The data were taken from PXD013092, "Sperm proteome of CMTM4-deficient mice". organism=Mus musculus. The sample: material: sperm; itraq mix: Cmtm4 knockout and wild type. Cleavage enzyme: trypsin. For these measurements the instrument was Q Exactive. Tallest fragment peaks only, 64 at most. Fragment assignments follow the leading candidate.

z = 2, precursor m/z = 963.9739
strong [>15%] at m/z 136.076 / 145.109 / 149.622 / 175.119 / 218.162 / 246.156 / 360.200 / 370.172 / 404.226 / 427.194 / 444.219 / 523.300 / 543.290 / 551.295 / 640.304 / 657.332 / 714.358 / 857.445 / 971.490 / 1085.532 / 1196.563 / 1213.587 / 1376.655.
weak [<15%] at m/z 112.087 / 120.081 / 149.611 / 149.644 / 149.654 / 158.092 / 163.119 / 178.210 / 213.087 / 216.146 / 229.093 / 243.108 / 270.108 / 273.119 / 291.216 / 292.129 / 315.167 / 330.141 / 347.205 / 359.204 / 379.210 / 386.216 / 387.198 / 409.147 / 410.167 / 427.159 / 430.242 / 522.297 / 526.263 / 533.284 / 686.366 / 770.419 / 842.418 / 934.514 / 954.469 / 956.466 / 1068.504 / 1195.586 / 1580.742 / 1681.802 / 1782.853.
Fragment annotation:
- 175.119: y1 +R
- 387.198: y3 +PD
- 444.219: y4 +G
- 543.290: y5 +V
- 657.332: y6 +N
- 770.419: y7 +L
- 857.445: y8 +S
- 971.490: y9 +N
- 1085.532: y10 +N
- 1213.587: y11 +Q
- 1376.655: y12 +Y
- 1580.742: y14 +GF
- 1681.802: y15 +T
- 246.156: b1 +(itraq4)-T
- 347.205: b2 +T
- 404.226: b3 +G
- 551.295: b4 +F
- 714.358: b5 +Y
- 842.418: b6 +Q
- 956.466: b7 +N
- 158.092: y1-NH3
- 273.119: y2-NH3
- 370.172: y3-NH3
- 427.194: y4-NH3
- 526.263: y5-NH3
- 640.304: y6-NH3
- 954.469: y9-NH3
- 1068.504: y10-NH3
- 1195.586: y11-H2O
- 1196.563: y11-NH3
- 386.216: b3-H2O
- 533.284: b4-H2O
- 218.162: a1
- 523.300: a4
- 686.366: a5
- 213.087: internal PD
- 229.093: internal NN
- 243.108: internal QN
- 270.108: internal GPD
- 292.129: internal YQ
- 315.167: internal NSL
- 112.087: immonium R-NH3
- 120.081: immonium F
- 136.076: immonium Y
- 145.109: intact tag
Peptide candidates:
#1 (itraq4)-TTGFYQNNSLNVGPDR	99%
Formula: C80[13C]3H127N24[15N]O28; Explained intensity: 84%; Backbone bonds with an ion: 14 of 15; From protein: Piercer of microtubule wall 2 protein (Pierce2, V9GXK1); Location: 94-109; Organism: Mus musculus; Precursor neutral mass: 1925.933 Da